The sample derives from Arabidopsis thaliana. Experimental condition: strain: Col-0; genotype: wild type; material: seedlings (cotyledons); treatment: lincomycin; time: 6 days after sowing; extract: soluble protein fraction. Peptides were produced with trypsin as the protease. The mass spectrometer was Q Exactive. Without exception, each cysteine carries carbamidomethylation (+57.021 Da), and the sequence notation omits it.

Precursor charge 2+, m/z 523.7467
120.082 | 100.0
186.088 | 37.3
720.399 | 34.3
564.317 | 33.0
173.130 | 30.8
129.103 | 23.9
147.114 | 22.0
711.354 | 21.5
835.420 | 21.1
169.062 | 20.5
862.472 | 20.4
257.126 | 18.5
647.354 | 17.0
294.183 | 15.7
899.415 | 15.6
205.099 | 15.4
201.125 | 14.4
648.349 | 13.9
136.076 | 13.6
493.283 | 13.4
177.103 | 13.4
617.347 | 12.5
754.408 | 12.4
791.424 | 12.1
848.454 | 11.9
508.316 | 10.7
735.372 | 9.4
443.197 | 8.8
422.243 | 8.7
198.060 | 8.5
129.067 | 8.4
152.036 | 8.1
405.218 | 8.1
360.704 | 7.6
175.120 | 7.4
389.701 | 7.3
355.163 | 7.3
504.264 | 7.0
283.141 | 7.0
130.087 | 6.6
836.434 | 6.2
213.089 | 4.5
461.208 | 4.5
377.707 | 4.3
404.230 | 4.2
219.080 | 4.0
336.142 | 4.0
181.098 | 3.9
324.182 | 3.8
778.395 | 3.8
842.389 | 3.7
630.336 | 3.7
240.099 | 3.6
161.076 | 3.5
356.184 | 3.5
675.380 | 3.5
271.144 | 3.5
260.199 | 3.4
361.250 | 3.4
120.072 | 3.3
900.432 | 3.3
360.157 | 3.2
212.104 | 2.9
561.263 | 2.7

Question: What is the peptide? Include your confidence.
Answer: FGMM(+15.99)AAQFK
Confidence: secure

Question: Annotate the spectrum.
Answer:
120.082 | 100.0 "imm F"
186.088 | 37.3 "?"
720.399 | 34.3 "?"
564.317 | 33.0 "y5"
173.130 | 30.8 "?"
129.103 | 23.9 "y1-H2O"
147.114 | 22.0 "y1"
711.354 | 21.5 "y6"
835.420 | 21.1 "y8-CH4SO"
169.062 | 20.5 "?"
862.472 | 20.4 "?"
257.126 | 18.5 "?"
647.354 | 17.0 "y6-CH4SO"
294.183 | 15.7 "y2"
899.415 | 15.6 "y8"
205.099 | 15.4 "b2"
201.125 | 14.4 "?"
648.349 | 13.9 "?"
136.076 | 13.6 "?"
493.283 | 13.4 "y4"
177.103 | 13.4 "a2"
617.347 | 12.5 "?"
754.408 | 12.4 "?"
791.424 | 12.1 "?"
848.454 | 11.9 "?"
508.316 | 10.7 "?"
735.372 | 9.4 "?"
443.197 | 8.8 "?"
422.243 | 8.7 "y3"
198.060 | 8.5 "?"
129.067 | 8.4 "?"
152.036 | 8.1 "?"
405.218 | 8.1 "y3-NH3"
360.704 | 7.6 "?"
175.120 | 7.4 "?"
389.701 | 7.3 "?"
355.163 | 7.3 "?"
504.264 | 7.0 "?"
283.141 | 7.0 "?"
130.087 | 6.6 "y1-NH3"
836.434 | 6.2 "?"
213.089 | 4.5 "?"
461.208 | 4.5 "?"
377.707 | 4.3 "?"
404.230 | 4.2 "y3-H2O"
219.080 | 4.0 "?"
336.142 | 4.0 "b3"
181.098 | 3.9 "?"
324.182 | 3.8 "y6-CH4SO++"
778.395 | 3.8 "y7-CH4SO"
842.389 | 3.7 "y7"
630.336 | 3.7 "?"
240.099 | 3.6 "?"
161.076 | 3.5 "?"
356.184 | 3.5 "y6++"
675.380 | 3.5 "?"
271.144 | 3.5 "int AAQ"
260.199 | 3.4 "?"
361.250 | 3.4 "?"
120.072 | 3.3 "?"
900.432 | 3.3 "?"
360.157 | 3.2 "?"
212.104 | 2.9 "?"
561.263 | 2.7 "?"

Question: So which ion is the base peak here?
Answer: m/z 120.082: imm F, the immonium ion of phenylalanine.

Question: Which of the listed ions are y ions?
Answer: y1, y2, y3, y4, y5, y6, y7 and y8.

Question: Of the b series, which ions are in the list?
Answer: b2 and b3.